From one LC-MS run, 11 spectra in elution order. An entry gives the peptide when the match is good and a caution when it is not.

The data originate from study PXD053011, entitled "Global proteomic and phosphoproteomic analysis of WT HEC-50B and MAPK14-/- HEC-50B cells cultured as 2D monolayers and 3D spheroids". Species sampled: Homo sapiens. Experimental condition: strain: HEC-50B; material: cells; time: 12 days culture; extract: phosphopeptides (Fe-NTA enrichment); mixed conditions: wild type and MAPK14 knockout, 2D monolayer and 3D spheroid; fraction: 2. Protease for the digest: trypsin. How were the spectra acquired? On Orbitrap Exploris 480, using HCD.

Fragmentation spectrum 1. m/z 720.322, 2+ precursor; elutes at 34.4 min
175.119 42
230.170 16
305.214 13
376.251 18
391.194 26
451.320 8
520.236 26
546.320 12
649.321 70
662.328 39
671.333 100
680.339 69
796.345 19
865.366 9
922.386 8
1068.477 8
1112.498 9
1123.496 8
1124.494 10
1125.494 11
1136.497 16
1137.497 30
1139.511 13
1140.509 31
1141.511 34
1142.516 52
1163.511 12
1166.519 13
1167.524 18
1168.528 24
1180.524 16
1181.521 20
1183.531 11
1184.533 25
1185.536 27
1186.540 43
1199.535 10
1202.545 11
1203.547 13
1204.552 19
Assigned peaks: {"175.119": "y1", "391.194": "y3", "520.236": "y4", "796.345": "y6", "376.251": "b1", "865.366": "y7-H3PO4", "546.320": "b3-H3PO4", "671.333": "parent-H3PO4++", "305.214": "tag ion"}
Top hit: (tmtpro)-ATS(ph)FEESER (confidence 0.95) or (tmtpro)-AT(ph)SFEESER (confidence 0.05)
The fragments leave the site open.

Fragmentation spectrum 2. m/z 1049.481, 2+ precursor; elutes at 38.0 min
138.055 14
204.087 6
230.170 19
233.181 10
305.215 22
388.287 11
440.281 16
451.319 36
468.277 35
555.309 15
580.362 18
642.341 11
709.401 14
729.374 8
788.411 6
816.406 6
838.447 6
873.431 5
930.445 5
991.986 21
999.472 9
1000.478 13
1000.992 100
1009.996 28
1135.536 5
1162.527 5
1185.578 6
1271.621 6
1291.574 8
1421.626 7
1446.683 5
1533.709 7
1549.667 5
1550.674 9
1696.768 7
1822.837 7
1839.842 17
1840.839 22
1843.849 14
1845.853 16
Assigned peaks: {"451.319": "y1", "580.362": "y2", "709.401": "y3", "838.447": "y4", "468.277": "b1", "555.309": "b2", "642.341": "b3", "729.374": "b4", "816.406": "b5", "873.431": "b6", "930.445": "b7", "999.472": "b8-H3PO4", "1162.527": "b9-H3PO4", "1291.574": "b10-H3PO4", "1549.667": "b12-H3PO4", "440.281": "a1", "788.411": "a5", "305.215": "tag ion", "1550.674": "b12-H3PO4 isotope"}
Top hit: (tmtpro)-YSSSSGGS(ph)YEEEK(tmtpro) (confidence 0.99)

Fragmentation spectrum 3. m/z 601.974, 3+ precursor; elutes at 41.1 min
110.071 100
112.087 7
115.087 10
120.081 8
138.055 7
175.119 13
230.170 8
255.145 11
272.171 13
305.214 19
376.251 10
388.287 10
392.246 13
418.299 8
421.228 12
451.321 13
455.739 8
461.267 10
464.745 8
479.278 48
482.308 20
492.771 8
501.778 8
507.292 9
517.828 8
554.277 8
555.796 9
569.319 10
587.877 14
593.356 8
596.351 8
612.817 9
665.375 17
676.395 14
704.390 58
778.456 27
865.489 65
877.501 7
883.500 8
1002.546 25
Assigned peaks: {"175.119": "y1", "272.171": "y2", "482.308": "y4", "596.351": "y5", "392.246": "b1", "479.278": "b2", "704.390": "b4", "421.228": "b5++", "464.745": "b6++", "255.145": "y2-NH3", "665.375": "y6-H3PO4", "778.456": "y7-H3PO4", "865.489": "y8-H3PO4", "1002.546": "y9-H3PO4", "501.778": "y9-H3PO4++", "461.267": "b2-H2O", "455.739": "b6-H2O++", "555.796": "b8-H3PO4++", "612.817": "b9-H3PO4++", "676.395": "a4", "569.319": "parent-H3PO4+++", "110.071": "immonium H", "112.087": "immonium R-NH3", "305.214": "tag ion"}
Top hit: (tmtpro)-SSPQHSLS(ph)NPLPR (confidence 0.99)

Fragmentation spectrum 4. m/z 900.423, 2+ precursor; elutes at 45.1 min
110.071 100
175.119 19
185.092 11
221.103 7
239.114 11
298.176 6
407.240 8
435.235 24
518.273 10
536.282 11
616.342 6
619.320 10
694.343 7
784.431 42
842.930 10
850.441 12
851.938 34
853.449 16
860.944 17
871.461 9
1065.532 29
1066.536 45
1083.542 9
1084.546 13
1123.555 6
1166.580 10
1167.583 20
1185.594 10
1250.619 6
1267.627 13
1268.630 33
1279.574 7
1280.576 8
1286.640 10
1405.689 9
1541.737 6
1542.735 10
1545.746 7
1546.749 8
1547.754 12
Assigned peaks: {"175.119": "y1", "616.342": "y5", "784.431": "y7", "871.461": "y8", "1083.542": "y10", "185.092": "b2", "298.176": "b3", "435.235": "b4", "536.282": "b5", "853.449": "y8-H2O", "1065.532": "y10-H2O", "1166.580": "y11-H3PO4", "1267.627": "y12-H3PO4", "518.273": "b5-H2O", "619.320": "b6-H3PO4", "407.240": "a4", "221.103": "internal-HT-H2O", "239.114": "internal-HT", "110.071": "immonium H"}
Top hit: (ac)-AALHTT(ph)PDSPAAQLER (confidence 0.90) or (ac)-AALHTTPDS(ph)PAAQLER (confidence 0.10)
The fragments leave the site open.

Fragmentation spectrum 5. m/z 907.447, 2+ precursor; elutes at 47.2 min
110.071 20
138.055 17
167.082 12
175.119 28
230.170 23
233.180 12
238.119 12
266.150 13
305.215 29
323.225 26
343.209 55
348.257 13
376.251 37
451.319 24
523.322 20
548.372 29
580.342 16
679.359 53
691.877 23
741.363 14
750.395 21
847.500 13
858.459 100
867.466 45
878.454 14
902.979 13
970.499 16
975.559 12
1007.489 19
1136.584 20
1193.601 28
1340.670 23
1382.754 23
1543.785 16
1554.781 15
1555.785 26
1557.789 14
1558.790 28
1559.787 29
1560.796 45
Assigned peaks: {"175.119": "y1", "343.209": "y3", "376.251": "b1", "523.322": "b2", "580.342": "b3", "847.500": "b6", "975.559": "b7", "741.363": "y9-H3PO4", "1136.584": "y13-H3PO4", "1193.601": "y14-H3PO4", "1340.670": "y15-H3PO4", "348.257": "a1", "858.459": "parent-H3PO4++", "305.215": "tag ion"}
Top hit: (tmtpro)-AFGPGLQGGSAGS(ph)PAR (confidence 0.75) or (tmtpro)-AFGPGLQGGS(ph)AGSPAR (confidence 0.10)
The fragments leave the site open.

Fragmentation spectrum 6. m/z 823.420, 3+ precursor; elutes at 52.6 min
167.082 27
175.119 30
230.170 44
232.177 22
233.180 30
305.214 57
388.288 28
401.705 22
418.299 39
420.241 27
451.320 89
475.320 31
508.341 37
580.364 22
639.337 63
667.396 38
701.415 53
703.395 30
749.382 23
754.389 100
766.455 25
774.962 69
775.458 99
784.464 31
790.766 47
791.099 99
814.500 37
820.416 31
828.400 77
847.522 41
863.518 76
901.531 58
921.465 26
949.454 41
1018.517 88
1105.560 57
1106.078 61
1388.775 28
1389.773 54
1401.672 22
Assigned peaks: {"175.119": "y1", "749.382": "y7", "820.416": "y8", "921.465": "y9", "1018.517": "y10", "418.299": "b1", "475.320": "b2", "701.415": "b4", "814.500": "b5", "901.531": "b6", "401.705": "y8-H2O++", "305.214": "tag ion"}
Top hit: (tmtpro)-LGPELSPS(ph)PTSPTATSTTPSR (confidence 0.55) or (tmtpro)-LGPELSPSPTS(ph)PTATSTTPSR (confidence 0.25) or (tmtpro)-LGPELSPSPT(ph)SPTATSTTPSR (confidence 0.05)
The fragments leave the site open.

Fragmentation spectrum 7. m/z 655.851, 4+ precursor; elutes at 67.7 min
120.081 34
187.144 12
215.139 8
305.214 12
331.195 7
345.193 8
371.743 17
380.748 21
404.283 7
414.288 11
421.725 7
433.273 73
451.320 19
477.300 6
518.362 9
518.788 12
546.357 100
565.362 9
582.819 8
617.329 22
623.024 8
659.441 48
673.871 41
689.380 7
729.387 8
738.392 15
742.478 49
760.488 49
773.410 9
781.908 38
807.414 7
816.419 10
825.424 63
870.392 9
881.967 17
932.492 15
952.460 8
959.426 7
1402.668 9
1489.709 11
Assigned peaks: {"451.320": "y1", "565.362": "y2", "518.788": "y6++", "582.819": "y7++", "433.273": "b1", "546.357": "b2", "659.441": "b3", "760.488": "b4", "617.329": "y8-H3PO4++", "673.871": "y9-H3PO4++", "738.392": "y10-H3PO4++", "781.908": "y11-H3PO4++", "825.424": "y12-H3PO4++", "881.967": "y13-H3PO4++", "932.492": "y14-H3PO4++", "742.478": "b4-H2O", "518.362": "a2", "187.144": "internal-LT-CO", "215.139": "internal-LT", "305.214": "tag ion"}
Top hit: (tmtpro)-QLLTLSSELS(ph)QARDENK(tmtpro) (confidence 0.99)

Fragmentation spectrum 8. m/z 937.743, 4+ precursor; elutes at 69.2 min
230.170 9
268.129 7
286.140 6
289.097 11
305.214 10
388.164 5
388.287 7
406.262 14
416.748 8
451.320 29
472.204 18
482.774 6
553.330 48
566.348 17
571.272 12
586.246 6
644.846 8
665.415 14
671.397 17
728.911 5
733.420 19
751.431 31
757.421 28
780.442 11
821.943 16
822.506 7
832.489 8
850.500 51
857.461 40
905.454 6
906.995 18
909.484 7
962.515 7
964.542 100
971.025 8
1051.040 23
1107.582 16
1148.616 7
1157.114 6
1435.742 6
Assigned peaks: {"451.320": "y1", "566.348": "y2", "665.415": "y3", "780.442": "y4", "909.484": "y5", "671.397": "y6++", "728.911": "y7++", "757.421": "y8++", "821.943": "y9++", "857.461": "y10++", "906.995": "y11++", "971.025": "y12++", "1051.040": "y13++", "1107.582": "y14++", "1157.114": "y15++", "406.262": "b1", "553.330": "b2", "751.431": "b4", "850.500": "b5", "964.542": "b6", "1435.742": "b11", "962.515": "y12-NH3++", "733.420": "b4-H2O", "832.489": "b5-H2O", "822.506": "a5", "268.129": "internal-PST-H2O", "286.140": "internal-PST", "289.097": "internal-C(cam)Q", "388.164": "internal-C(cam)QV", "472.204": "internal-PSTGE", "571.272": "internal-PSTGEV", "305.214": "tag ion"}
Top hit: (tmtpro)-TFPTVNPSTGEVIC(cam)QVAEGDK(tmtpro)EDVDK(tmtpro) (confidence 0.99)

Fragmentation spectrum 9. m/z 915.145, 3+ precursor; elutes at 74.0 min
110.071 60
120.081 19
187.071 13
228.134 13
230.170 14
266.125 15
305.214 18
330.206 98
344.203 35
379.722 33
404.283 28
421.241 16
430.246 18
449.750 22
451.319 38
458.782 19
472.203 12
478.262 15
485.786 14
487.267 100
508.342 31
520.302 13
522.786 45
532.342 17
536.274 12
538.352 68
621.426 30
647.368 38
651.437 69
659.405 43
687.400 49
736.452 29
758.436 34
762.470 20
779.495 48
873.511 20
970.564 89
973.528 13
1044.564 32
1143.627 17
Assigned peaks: {"451.319": "y1", "538.352": "y2", "651.437": "y3", "779.495": "y4", "458.782": "y5++", "404.283": "b1", "532.342": "b2", "647.368": "b3", "762.470": "y4-NH3", "228.134": "internal-GLG", "110.071": "immonium H", "305.214": "tag ion"}
Top hit: (tmtpro)-VQDTS(ph)NTGLGEDIIHQLSK(tmtpro) (confidence 0.50) or (tmtpro)-VQDT(ph)SNTGLGEDIIHQLSK(tmtpro) (confidence 0.30) or (tmtpro)-VQDTSNT(ph)GLGEDIIHQLSK(tmtpro) (confidence 0.10)
The fragments leave the site open.

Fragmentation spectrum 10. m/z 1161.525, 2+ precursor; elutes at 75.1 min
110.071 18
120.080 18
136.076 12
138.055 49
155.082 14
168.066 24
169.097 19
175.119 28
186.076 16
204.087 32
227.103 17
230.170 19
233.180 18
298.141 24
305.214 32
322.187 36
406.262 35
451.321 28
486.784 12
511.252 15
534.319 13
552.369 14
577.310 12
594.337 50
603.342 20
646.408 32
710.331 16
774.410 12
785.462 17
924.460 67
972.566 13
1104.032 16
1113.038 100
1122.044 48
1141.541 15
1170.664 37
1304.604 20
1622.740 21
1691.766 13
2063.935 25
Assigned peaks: {"175.119": "y1", "322.187": "y2", "710.331": "y6", "924.460": "y8", "406.262": "b1", "534.319": "b2", "603.342": "b3-H3PO4", "774.410": "b5-H3PO4", "120.080": "immonium F", "136.076": "immonium Y", "305.214": "tag ion"}
Top hit: (tmtpro)-TQS(ph)GNFYTDTLGMAEFR (confidence 0.98)

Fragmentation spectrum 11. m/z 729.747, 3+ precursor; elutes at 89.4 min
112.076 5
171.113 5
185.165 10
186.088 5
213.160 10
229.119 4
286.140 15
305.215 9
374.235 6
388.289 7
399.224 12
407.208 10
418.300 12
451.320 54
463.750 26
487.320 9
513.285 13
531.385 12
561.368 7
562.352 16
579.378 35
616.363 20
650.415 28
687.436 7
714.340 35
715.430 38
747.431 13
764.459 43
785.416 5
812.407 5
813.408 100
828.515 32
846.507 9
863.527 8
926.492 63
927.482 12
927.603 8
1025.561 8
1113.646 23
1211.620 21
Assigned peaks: {"451.320": "y1", "579.378": "y2", "650.415": "y3", "764.459": "y4", "863.527": "y5", "714.340": "b3", "813.408": "b4", "926.492": "b5", "1025.561": "b6", "1211.620": "b8", "561.368": "y2-H2O", "562.352": "y2-NH3", "747.431": "y4-NH3", "846.507": "y5-NH3", "487.320": "b2-H3PO4", "616.363": "b3-H3PO4", "715.430": "b4-H3PO4", "828.515": "b5-H3PO4", "1113.646": "b8-H3PO4", "785.416": "a4", "171.113": "internal-VA", "185.165": "internal-VL-CO", "186.088": "internal-NA", "213.160": "internal-VL", "229.119": "internal-EV", "286.140": "internal-VAD", "399.224": "internal-LVAD", "305.215": "tag ion"}
Top hit: (tmtpro)-S(ph)LEVLVADLVNAQK(tmtpro) (confidence 0.99)